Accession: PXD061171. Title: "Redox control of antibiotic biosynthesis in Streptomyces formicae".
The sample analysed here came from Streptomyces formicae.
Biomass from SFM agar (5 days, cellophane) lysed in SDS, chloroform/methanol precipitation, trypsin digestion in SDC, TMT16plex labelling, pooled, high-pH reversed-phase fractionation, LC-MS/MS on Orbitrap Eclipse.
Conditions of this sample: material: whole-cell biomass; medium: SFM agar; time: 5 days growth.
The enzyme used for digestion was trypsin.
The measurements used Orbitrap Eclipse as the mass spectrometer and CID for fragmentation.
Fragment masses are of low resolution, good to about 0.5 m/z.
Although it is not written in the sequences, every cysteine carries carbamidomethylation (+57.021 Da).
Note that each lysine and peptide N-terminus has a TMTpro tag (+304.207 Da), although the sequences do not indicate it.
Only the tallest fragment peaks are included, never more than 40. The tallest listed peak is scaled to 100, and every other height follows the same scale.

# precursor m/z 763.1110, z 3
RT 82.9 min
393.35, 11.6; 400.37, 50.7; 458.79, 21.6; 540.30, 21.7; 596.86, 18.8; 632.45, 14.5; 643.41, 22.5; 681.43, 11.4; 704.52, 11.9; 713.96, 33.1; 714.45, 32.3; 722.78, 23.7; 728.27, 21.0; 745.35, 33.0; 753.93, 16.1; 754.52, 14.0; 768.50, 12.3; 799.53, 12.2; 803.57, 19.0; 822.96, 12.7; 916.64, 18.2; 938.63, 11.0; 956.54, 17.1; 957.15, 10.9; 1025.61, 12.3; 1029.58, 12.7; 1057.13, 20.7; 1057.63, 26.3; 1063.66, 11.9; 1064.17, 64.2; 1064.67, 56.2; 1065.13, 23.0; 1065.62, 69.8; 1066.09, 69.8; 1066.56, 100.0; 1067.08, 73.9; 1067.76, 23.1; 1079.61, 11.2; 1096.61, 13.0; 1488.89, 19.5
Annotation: 643.41 y6, 799.53 y7 +R, 400.37 y7²⁺, 956.54 y19²⁺, 704.52 b5, 803.57 b6 +V, 916.64 b7 +L, 1488.89 b13, 745.35 b13²⁺, 822.96 b14²⁺ +R, 1057.13 b19²⁺, 1096.61 y10-H2O
Leading candidate: AGGLTVLVSASLDRPGSQVR - 90%
Precursor mass error: +5.7 ppm
Matched intensity: 23%
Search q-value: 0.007
Order not fixed by the main ion series: G2-T5, V8-D13, P15-V19